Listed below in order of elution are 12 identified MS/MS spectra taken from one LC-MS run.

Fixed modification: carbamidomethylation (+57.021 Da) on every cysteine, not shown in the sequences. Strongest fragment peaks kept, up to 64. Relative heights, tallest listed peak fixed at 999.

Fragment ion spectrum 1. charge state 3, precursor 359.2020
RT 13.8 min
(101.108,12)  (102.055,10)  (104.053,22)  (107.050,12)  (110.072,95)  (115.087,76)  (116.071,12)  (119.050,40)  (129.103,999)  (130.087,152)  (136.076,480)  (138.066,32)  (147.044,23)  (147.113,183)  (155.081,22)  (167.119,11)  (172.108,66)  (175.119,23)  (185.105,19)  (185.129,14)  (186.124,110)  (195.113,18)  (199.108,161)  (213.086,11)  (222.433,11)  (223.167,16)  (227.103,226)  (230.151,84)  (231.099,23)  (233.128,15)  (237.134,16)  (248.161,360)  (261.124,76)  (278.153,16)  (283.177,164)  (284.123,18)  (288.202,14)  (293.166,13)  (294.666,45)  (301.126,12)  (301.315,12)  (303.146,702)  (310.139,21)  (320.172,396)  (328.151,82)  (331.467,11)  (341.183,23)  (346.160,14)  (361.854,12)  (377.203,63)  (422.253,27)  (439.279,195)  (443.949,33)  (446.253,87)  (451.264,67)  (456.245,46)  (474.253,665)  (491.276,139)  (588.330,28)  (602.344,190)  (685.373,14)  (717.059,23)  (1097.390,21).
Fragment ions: 147.113 -> y1; 248.161 -> y2; 377.203 -> y3; 320.172 -> b2; 474.253 -> b4; 602.344 -> b5; 129.103 -> y1-H2O; 130.087 -> y1-NH3; 230.151 -> y2-H2O; 116.071 -> y2-NH3++; 456.245 -> y4-H2O; 303.146 -> b2-NH3; 293.166 -> b5-NH3++; 446.253 -> a4; 155.081 -> internal-PG; 186.124 -> internal-GK; 199.108 -> internal-PE-CO; 213.086 -> internal-ET-H2O; 227.103 -> internal-PE; 231.099 -> internal-ET; 283.177 -> internal-PGK; 310.139 -> internal-PET-H2O; 328.151 -> internal-PET; 439.279 -> internal-RPGK; 101.108 -> imm. K; 102.055 -> imm. E; 136.076 -> imm. Y
First choice: YRPGKPETK (99%)

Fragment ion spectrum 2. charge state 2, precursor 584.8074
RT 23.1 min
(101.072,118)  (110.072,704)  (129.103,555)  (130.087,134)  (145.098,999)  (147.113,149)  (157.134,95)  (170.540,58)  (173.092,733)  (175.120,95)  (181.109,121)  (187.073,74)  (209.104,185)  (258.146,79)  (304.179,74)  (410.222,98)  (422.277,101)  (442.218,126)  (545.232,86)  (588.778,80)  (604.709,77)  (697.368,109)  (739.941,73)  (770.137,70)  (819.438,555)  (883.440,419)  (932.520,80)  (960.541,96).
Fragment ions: 147.113 -> y1; 422.277 -> y3; 697.368 -> y5; 883.440 -> y7; 442.218 -> y7++; 173.092 -> b2; 129.103 -> y1-H2O; 130.087 -> y1-NH3; 819.438 -> y7-CH4SO; 410.222 -> y7-CH4SO++; 932.520 -> y8-CH4SO; 145.098 -> a2; 187.073 -> internal-GE; 101.072 -> imm. Q
First choice: TAIGEM(ox)QFKK (99%)

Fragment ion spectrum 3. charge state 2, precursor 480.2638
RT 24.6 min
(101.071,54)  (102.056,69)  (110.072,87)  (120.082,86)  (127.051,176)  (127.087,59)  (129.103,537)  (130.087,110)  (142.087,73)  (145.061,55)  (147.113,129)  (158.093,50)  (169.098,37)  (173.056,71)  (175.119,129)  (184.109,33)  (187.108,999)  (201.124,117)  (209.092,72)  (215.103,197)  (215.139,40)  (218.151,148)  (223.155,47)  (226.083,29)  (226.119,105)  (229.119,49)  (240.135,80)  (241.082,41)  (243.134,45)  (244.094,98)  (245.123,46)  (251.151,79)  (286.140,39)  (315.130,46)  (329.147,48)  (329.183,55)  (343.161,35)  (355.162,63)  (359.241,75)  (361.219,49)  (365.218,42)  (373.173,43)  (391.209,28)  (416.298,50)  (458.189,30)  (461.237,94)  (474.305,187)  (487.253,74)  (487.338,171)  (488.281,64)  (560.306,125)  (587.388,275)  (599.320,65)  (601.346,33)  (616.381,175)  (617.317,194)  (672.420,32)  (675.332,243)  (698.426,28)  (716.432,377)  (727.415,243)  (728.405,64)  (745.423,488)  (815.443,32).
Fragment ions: 147.113 -> y1; 416.298 -> y3; 487.338 -> y4; 616.381 -> y5; 745.423 -> y6; 215.103 -> b2; 129.103 -> y1-H2O; 130.087 -> y1-NH3; 727.415 -> y6-H2O; 728.405 -> y6-NH3; 187.108 -> a2; 102.056 -> imm. E
First choice: DVEEALRK (99%)
Likely interfering peptide: DKEILVSR/2 at m/z 480.28, with 175.119 -> y1; 361.219 -> y3; 373.173 -> b3; 474.305 -> y4; 587.388 -> y5; 716.432 -> y6

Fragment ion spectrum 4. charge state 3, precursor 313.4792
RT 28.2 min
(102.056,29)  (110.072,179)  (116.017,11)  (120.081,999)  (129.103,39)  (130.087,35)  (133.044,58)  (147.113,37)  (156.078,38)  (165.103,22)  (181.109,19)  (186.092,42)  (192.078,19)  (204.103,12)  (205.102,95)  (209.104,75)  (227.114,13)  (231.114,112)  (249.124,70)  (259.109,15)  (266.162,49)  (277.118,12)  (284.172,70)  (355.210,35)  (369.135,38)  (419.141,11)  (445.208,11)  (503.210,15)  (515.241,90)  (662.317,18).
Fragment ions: 147.113 -> y1; 284.172 -> y2; 355.210 -> y3; 515.241 -> y4; 662.317 -> y5; 277.118 -> b2; 129.103 -> y1-H2O; 130.087 -> y1-NH3; 266.162 -> y2-H2O; 259.109 -> b2-H2O; 249.124 -> a2; 181.109 -> internal-AH-CO; 209.104 -> internal-AH; 369.135 -> internal-CAH; 102.056 -> imm. E; 110.072 -> imm. H; 120.081 -> imm. F; 133.044 -> imm. C(cam)
First choice: FEFCAHK (99%)

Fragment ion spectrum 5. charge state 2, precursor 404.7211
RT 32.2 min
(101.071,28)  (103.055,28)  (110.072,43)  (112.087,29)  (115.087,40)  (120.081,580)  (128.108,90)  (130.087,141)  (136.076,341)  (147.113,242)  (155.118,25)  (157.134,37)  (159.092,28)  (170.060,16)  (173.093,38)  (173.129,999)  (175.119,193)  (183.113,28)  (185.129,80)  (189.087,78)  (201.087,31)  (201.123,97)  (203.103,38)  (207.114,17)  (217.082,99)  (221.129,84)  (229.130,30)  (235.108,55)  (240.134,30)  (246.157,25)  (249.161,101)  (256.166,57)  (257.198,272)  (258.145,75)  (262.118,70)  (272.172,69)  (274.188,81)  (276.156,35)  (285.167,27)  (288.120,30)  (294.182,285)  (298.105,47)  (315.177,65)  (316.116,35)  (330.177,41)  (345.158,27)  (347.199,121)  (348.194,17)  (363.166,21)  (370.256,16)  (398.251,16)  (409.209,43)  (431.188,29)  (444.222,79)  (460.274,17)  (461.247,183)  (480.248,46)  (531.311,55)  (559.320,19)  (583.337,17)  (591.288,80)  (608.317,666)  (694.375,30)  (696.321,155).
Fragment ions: 175.119 -> y1; 246.157 -> y2; 461.247 -> y4; 608.317 -> y5; 201.123 -> b2; 348.194 -> b3; 229.130 -> y2-NH3; 591.288 -> y5-NH3; 183.113 -> b2-H2O; 330.177 -> b3-H2O; 444.222 -> b4-H2O; 173.129 -> a2; 173.093 -> internal-TA; 262.118 -> internal-FN; 345.158 -> internal-FNT-H2O; 363.166 -> internal-FNT; 112.087 -> imm. R-NH3; 120.081 -> imm. F
First choice: SIFNTAR (95%)

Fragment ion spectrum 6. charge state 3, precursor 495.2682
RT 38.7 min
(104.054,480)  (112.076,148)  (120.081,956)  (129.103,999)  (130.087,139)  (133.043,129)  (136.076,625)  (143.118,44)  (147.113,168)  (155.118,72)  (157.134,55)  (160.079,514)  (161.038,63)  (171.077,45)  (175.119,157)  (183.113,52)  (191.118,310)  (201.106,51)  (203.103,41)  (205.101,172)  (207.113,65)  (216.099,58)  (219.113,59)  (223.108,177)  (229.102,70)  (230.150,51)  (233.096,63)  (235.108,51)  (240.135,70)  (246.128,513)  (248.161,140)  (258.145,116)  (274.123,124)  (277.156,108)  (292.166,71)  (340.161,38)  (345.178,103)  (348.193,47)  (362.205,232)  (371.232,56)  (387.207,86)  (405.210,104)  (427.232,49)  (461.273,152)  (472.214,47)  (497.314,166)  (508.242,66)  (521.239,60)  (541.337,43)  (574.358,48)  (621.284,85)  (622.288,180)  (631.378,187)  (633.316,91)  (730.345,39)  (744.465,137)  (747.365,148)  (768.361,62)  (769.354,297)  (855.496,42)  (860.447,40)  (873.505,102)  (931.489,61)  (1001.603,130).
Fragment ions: 147.113 -> y1; 248.161 -> y2; 362.205 -> y3; 461.273 -> y4; 574.358 -> y5; 631.378 -> y6; 744.465 -> y7; 873.505 -> y8; 1001.603 -> y9; 233.096 -> b2; 129.103 -> y1-H2O; 130.087 -> y1-NH3; 230.150 -> y2-H2O; 345.178 -> y3-NH3; 855.496 -> y8-H2O; 205.101 -> a2; 371.232 -> internal-KEL; 508.242 -> internal-SYKE; 104.054 -> imm. M; 136.076 -> imm. Y
First choice: MTSYKELGLVNTK (99%)

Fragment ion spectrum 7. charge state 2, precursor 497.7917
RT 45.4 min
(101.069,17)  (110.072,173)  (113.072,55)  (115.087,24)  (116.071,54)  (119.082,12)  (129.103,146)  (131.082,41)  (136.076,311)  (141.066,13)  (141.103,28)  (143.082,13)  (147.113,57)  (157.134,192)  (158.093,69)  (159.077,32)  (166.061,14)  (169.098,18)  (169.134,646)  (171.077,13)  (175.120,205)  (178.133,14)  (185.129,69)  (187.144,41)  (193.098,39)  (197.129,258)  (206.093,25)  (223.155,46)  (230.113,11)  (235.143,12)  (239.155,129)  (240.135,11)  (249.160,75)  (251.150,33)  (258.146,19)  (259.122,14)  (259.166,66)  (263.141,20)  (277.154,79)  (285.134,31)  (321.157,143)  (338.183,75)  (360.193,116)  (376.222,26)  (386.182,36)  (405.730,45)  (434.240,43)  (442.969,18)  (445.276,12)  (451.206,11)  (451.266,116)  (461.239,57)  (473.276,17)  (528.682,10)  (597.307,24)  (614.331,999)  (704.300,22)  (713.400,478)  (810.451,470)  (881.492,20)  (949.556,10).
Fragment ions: 175.120 -> y1; 338.183 -> y2; 451.266 -> y3; 614.331 -> y4; 713.400 -> y5; 810.451 -> y6; 405.730 -> y6++; 881.492 -> y7; 185.129 -> b2; 158.093 -> y1-NH3; 321.157 -> y2-NH3; 434.240 -> y3-NH3; 597.307 -> y4-NH3; 157.134 -> a2; 141.103 -> internal-AP-CO; 169.098 -> internal-AP; 169.134 -> internal-PV-CO; 197.129 -> internal-PV; 235.143 -> internal-VY-CO; 249.160 -> internal-YL-CO; 263.141 -> internal-VY; 277.154 -> internal-YL; 360.193 -> internal-PVY; 376.222 -> internal-VYL; 473.276 -> internal-PVYL; 136.076 -> imm. Y
First choice: IAPVYLYR (99%)

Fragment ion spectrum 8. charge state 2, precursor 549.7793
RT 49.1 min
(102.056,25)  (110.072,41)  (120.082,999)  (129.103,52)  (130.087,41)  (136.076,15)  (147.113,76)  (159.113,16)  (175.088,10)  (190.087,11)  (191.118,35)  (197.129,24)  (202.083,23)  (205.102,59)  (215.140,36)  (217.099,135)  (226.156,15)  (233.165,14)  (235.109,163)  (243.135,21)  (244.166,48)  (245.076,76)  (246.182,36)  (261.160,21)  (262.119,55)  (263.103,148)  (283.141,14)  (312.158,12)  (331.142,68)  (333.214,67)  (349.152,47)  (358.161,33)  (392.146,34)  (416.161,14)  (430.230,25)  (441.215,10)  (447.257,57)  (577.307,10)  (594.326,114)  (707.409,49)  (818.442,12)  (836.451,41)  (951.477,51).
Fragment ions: 147.113 -> y1; 246.182 -> y2; 333.214 -> y3; 447.257 -> y4; 594.326 -> y5; 707.409 -> y6; 836.451 -> y7; 951.477 -> y8; 263.103 -> b2; 392.146 -> b3; 129.103 -> y1-H2O; 130.087 -> y1-NH3; 430.230 -> y4-NH3; 818.442 -> y7-H2O; 235.109 -> a2; 202.083 -> internal-NS; 215.140 -> internal-EI-CO; 233.165 -> internal-IF-CO; 243.135 -> internal-EI; 245.076 -> internal-DE; 261.160 -> internal-IF; 262.119 -> internal-FN; 331.142 -> internal-FNS-H2O; 349.152 -> internal-FNS; 358.161 -> internal-DEI; 102.056 -> imm. E; 120.082 -> imm. F
First choice: FDEIFNSVK (99%)

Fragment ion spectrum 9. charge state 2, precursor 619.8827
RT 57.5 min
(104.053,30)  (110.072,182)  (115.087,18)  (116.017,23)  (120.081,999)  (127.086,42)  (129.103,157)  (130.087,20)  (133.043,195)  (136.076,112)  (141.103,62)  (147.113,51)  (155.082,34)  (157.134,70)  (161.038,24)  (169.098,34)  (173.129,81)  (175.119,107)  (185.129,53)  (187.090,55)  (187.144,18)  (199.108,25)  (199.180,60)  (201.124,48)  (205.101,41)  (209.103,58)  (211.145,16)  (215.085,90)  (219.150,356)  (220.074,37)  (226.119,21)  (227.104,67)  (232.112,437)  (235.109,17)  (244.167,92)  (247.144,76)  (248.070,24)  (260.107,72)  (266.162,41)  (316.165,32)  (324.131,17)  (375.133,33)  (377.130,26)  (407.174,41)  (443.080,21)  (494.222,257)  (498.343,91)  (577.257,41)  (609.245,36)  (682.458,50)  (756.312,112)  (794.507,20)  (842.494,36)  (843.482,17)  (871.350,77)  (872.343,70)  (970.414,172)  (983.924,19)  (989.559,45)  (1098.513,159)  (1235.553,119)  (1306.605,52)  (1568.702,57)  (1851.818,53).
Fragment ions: 147.113 -> y1; 244.167 -> y2; 794.507 -> y8; 185.129 -> b2; 129.103 -> y1-H2O; 130.087 -> y1-NH3; 157.134 -> a2; 104.053 -> imm. M
First choice: ALLM(ox)AGPLLVPK (90%)
Likely interfering peptide: FVCVDGPEFDAHKVDFDGMMR/4 at m/z 618.78, with 175.119 -> y1; 247.144 -> b2; 407.174 -> b3; 494.222 -> y4; 609.245 -> y5; 756.312 -> y6; 970.414 -> y8; 1098.513 -> y9; 1306.605 -> y11; 1568.702 -> y13; 1851.818 -> y16

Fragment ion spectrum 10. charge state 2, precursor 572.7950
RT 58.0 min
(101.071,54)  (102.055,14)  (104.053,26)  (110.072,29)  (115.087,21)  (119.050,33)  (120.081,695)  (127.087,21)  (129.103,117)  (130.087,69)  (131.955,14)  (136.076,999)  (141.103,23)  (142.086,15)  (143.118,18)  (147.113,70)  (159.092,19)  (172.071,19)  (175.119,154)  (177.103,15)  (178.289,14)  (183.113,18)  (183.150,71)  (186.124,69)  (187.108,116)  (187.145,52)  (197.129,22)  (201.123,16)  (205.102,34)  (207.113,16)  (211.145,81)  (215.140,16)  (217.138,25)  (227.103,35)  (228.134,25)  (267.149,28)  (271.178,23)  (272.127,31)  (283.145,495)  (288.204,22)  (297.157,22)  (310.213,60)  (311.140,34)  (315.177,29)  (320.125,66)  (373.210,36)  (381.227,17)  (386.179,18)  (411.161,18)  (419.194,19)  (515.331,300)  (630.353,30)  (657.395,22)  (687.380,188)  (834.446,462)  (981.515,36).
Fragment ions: 175.119 -> y1; 288.204 -> y2; 515.331 -> y4; 630.353 -> y5; 687.380 -> y6; 834.446 -> y7; 981.515 -> y8; 311.140 -> b2; 271.178 -> y2-NH3; 283.145 -> a2; 228.134 -> internal-VQ; 272.127 -> internal-GDV; 320.125 -> internal-FGD; 419.194 -> internal-FGDV; 101.071 -> imm. Q; 120.081 -> imm. F; 136.076 -> imm. Y
First choice: YFFGDVQIR (99%)

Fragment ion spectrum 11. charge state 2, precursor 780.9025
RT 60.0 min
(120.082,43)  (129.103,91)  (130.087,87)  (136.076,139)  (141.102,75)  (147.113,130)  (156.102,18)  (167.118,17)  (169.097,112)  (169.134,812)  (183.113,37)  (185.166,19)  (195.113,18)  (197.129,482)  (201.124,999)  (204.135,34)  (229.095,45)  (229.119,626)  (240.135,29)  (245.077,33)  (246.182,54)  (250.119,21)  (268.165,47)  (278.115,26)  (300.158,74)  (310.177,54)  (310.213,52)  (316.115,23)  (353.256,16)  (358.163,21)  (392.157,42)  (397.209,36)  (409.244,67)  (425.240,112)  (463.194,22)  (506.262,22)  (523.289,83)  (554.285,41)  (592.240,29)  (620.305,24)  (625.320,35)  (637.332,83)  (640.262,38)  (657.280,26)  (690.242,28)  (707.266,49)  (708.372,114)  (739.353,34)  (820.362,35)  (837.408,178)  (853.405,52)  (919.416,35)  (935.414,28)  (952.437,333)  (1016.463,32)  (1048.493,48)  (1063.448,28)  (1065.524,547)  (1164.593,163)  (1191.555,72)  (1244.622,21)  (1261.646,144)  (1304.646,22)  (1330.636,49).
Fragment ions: 147.113 -> y1; 246.182 -> y2; 409.244 -> y3; 523.289 -> y4; 637.332 -> y5; 708.372 -> y6; 837.408 -> y7; 952.437 -> y8; 1065.524 -> y9; 1164.593 -> y10; 1261.646 -> y11; 229.119 -> b2; 300.158 -> b3; 397.209 -> b4; 129.103 -> y1-H2O; 130.087 -> y1-NH3; 506.262 -> y4-NH3; 620.305 -> y5-NH3; 935.414 -> y8-NH3; 1048.493 -> y9-NH3; 1244.622 -> y11-NH3; 201.124 -> a2; 141.102 -> internal-AP-CO; 169.097 -> internal-AP; 169.134 -> internal-PV-CO; 197.129 -> internal-PV; 229.095 -> internal-NN; 245.077 -> internal-DE; 250.119 -> internal-NY-CO; 268.165 -> internal-APV; 278.115 -> internal-NY; 310.213 -> internal-PVL; 316.115 -> internal-DEA; 358.163 -> internal-LDE; 392.157 -> internal-NNY; 425.240 -> internal-PVLD; 463.194 -> internal-ANNY; 554.285 -> internal-PVLDE; 625.320 -> internal-PVLDEA; 136.076 -> imm. Y
First choice: DLAPVLDEANNYVK (99%)

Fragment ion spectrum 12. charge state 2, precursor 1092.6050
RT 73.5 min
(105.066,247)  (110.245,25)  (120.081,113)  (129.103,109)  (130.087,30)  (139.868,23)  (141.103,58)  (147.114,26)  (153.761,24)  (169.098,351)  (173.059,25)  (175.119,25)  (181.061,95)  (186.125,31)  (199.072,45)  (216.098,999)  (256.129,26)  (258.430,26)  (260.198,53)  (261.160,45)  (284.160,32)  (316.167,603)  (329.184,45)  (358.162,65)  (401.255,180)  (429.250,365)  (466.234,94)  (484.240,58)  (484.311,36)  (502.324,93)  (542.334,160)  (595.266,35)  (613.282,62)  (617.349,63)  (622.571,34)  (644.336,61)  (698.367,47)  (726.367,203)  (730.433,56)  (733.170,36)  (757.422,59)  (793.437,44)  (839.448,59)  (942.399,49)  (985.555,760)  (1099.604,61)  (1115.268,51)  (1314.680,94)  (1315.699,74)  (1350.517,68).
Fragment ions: 147.114 -> y1; 260.198 -> y2; 502.324 -> y4; 617.349 -> y5; 730.433 -> y6; 985.555 -> y9; 1099.604 -> y10; 1314.680 -> y12; 216.098 -> b2; 329.184 -> b3; 644.336 -> b6; 757.422 -> b7; 129.103 -> y1-H2O; 130.087 -> y1-NH3; 484.311 -> y4-H2O; 199.072 -> b2-NH3; 141.103 -> internal-PA-CO; 169.098 -> internal-PA; 256.129 -> internal-PGT; 261.160 -> internal-FL; 316.167 -> internal-PAF; 358.162 -> internal-IDE; 429.250 -> internal-IPAF; 484.240 -> internal-PGTID; 542.334 -> internal-PAFLL; 613.282 -> internal-PGTIDE; 120.081 -> imm. F
First choice: SQIPAFLLTNNPGTIDEIIK (99%)

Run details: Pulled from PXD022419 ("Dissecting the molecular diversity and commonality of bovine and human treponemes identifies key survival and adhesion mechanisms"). Comparative genomics of bovine digital dermatitis treponemes, human treponemes and a bovine gastrointestinal treponeme, supported by shotgun proteomics of the sequenced strains grown in routine culture. Proteomes were used to confirm expression of genes unique to bovine strains, such as the phosphate utilisation cluster and the mannuronic acid sugar pathway. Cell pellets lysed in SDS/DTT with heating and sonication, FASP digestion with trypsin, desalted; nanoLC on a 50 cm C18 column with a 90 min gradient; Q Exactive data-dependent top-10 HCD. The sample: material: cell pellet. Digested with trypsin. Spectra were acquired on Q Exactive.